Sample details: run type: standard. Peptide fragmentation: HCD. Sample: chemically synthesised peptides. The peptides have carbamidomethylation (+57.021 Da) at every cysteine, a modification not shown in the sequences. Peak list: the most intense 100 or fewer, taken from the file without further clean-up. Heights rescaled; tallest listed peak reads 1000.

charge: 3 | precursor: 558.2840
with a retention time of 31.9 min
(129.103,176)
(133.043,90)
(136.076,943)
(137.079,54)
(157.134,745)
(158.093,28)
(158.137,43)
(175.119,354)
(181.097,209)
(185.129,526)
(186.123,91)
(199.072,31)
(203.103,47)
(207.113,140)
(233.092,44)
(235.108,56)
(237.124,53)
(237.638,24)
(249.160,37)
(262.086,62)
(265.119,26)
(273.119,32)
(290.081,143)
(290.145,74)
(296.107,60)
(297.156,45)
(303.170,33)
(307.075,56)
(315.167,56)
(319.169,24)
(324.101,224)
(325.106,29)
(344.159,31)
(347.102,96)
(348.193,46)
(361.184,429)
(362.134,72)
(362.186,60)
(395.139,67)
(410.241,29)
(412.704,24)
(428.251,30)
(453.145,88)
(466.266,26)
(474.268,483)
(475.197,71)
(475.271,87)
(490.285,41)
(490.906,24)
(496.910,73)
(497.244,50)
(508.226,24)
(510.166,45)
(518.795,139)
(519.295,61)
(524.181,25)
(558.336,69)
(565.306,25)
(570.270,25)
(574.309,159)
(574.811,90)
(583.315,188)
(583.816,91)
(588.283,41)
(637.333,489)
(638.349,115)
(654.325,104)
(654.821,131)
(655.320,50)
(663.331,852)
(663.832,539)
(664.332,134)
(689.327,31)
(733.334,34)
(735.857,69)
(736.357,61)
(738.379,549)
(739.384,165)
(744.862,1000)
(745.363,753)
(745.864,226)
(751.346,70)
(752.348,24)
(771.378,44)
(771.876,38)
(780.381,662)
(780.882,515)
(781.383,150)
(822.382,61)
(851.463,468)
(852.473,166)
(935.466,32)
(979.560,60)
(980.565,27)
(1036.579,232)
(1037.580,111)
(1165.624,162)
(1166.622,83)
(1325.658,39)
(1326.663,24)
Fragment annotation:
ion	m/z
imm C(cam)	133.043
imm Y	136.076
imm Y isotope	137.079
a(2)	157.134
y(1)-NH3	158.093
a(2) isotope	158.137
y(1)	175.119
y(3)++	181.097
b(2)	185.129
internal GK	186.123
internal AY-CO	207.113
internal AY	235.108
internal TY-CO	237.124
y(4)++	237.638
internal CE-CO	262.086
internal TY	265.119
y(2)-NH3	273.119
internal CE	290.081
y(2)	290.145
internal YC-CO	296.107
internal EGK-H2O	297.156
internal EGK	315.167
y(5)++	319.169
internal YC	324.101
internal YC isotope	325.106
y(3)-NH3	344.159
internal CEG	347.102
b(3)	348.193
y(3)	361.184
y(3) isotope	362.186
internal AYC	395.139
internal EGKL	428.251
internal YCE	453.145
y(4)	474.268
internal CEGK	475.197
y(4) isotope	475.271
y(8)++	490.285
y(12)+++	496.910
y(12)+++ isotope	497.244
b(4)	508.226
internal YCEG	510.166
y(9)++	518.795
y(9)++ isotope	519.295
internal AYCE	524.181
y(10)-H2O++	574.309
y(10)-H2O++ isotope	574.811
y(10)++	583.315
y(10)++ isotope	583.816
y(5)	637.333
y(11)-H2O++	654.325
y(11)-NH3++	654.821
y(11)-NH3++ isotope	655.320
y(11)++	663.331
y(11)++ isotope	663.832
y(11)++ 2nd isotope	664.332
y(12)-H2O++	735.857
y(12)-H2O++ isotope	736.357
y(6)	738.379
y(6) isotope	739.384
y(12)++	744.862
y(12)++ isotope	745.363
y(12)++ 2nd isotope	745.864
y(13)-H2O++	771.378
y(13)-H2O++ isotope	771.876
y(13)++	780.381
y(13)++ isotope	780.882
y(13)++ 2nd isotope	781.383
b(7)	822.382
y(7)	851.463
y(7) isotope	852.473
b(8)	935.466
y(8)	979.560
y(8) isotope	980.565
y(9)	1036.579
y(9) isotope	1037.580
y(10)	1165.624
y(10) isotope	1166.622
y(11)	1325.658
y(11) isotope	1326.663
Shortlist: {"LAYCEGKLTYLADR": "very high, 99%"}
Precursor error: +0.7 ppm
Bond coverage: 13 of 13
Precursor neutral mass: 1671.830 Da
Order not shown by the fragments: none